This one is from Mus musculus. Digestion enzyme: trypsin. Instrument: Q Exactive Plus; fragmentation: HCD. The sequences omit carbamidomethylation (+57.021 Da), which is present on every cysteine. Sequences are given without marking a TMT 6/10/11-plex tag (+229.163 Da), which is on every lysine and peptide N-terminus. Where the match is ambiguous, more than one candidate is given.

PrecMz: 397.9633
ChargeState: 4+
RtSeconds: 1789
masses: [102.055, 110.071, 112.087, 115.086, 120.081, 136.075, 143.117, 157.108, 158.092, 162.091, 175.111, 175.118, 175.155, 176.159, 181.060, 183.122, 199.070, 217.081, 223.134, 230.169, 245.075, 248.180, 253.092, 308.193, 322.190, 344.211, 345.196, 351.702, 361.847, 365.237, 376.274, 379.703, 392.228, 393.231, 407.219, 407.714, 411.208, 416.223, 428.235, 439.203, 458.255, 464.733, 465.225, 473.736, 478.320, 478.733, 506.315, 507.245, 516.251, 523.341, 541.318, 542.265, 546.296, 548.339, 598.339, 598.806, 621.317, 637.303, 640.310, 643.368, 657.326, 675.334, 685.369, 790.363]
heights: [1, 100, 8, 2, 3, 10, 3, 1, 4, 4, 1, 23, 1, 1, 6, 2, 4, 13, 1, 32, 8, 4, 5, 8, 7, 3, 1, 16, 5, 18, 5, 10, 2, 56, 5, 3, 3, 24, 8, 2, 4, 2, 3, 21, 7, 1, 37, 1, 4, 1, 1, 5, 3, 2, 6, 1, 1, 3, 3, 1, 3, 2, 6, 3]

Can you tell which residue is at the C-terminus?
Arginine, i.e. R.

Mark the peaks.
175.12: y1 +R
223.13: y3^2 +NR
351.70: y6^2 +SGL
416.22: y7^2 +E
473.74: y8^2 +D
542.27: y9^2 +H
361.85: y9^3
598.81: y10^2 +L
393.23: b1 +Y
506.32: b2 +L
643.37: b3 +H
322.19: b3^2
379.70: b4^2 +D
516.25: b7^2 +ESG
157.11: y1-18
158.09: y1-17
428.24: y3-17
541.32: y4-17
598.34: y5-17
685.37: y6-17
407.22: y7-18^2
407.71: y7-17^2
464.73: y8-18^2
465.23: y8-17^2
478.73: b6-18^2
507.25: b7-18^2
365.24: a1
478.32: a2
199.07: int(ES-18)
217.08: int(ES)
245.08: int(DE)
253.09: int(HD)
102.06: immonium E
110.07: immonium H
112.09: immonium R-17
136.08: immonium Y
230.17: whole tag

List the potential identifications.
#1 YLHDESGLNRR (0.99)